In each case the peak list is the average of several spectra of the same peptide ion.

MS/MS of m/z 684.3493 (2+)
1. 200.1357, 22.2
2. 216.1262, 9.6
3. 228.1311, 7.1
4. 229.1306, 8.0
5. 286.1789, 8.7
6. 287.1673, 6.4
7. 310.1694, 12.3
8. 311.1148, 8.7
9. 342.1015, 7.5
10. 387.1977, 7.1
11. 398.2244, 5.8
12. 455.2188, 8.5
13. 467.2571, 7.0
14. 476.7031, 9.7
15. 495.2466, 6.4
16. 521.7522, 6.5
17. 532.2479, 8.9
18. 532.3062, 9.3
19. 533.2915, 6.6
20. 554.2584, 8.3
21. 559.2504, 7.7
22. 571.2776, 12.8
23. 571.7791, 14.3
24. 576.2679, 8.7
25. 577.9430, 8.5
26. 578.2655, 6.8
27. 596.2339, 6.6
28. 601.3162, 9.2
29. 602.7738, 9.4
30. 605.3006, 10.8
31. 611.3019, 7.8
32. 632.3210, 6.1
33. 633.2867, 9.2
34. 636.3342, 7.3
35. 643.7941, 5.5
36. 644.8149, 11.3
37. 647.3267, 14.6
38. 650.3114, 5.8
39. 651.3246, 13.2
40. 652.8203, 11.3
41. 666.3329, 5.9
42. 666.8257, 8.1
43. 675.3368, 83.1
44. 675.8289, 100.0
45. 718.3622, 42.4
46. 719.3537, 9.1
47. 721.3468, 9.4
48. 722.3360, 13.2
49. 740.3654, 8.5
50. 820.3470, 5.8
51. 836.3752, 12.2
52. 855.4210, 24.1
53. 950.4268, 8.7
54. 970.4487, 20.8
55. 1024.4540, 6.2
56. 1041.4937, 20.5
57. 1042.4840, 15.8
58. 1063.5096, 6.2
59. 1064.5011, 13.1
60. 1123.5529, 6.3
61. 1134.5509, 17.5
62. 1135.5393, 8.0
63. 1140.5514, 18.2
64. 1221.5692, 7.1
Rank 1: QVVADHAN[+0.9840]NLASK
Estimated confidence: 95%
Modifications: deamidation on N8
Elemental formula: C57H94N18O21
Explained intensity: 69%
Bond coverage: 11 of 12
Order not shown by the fragments: Q1-V2
Ion assignments:
y5 532.3062
y6 647.3267
y7 718.3622
y8 855.4210
y9 970.4487
y10 1041.4937
y11 1140.5514
b2 228.1311
b4 398.2244
b6 650.3114
b7 721.3468
b8 836.3752
b9 950.4268
b10 1063.5096
b10++ 532.2479
b11 1134.5509
b12 1221.5692
b12++ 611.3019
y2-H2O 216.1262
y3-H2O 287.1673
y9-H2O++ 476.7031
y10-NH3 1024.4540
y11-NH3 1123.5529
b3-NH3 310.1694
b5-H2O 495.2466
b6-H2O 632.3210
b6-NH3 633.2867
b11-NH3++ 559.2504
b12-NH3++ 602.7738
a2 200.1357
precursor-H2O++ 675.3368
precursor-NH3++ 675.8289
y7 isotope 719.3537
y10 isotope 1042.4840
b11 isotope 1135.5393

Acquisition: The sample under study is from Zea mays. The fragmentation method was CID.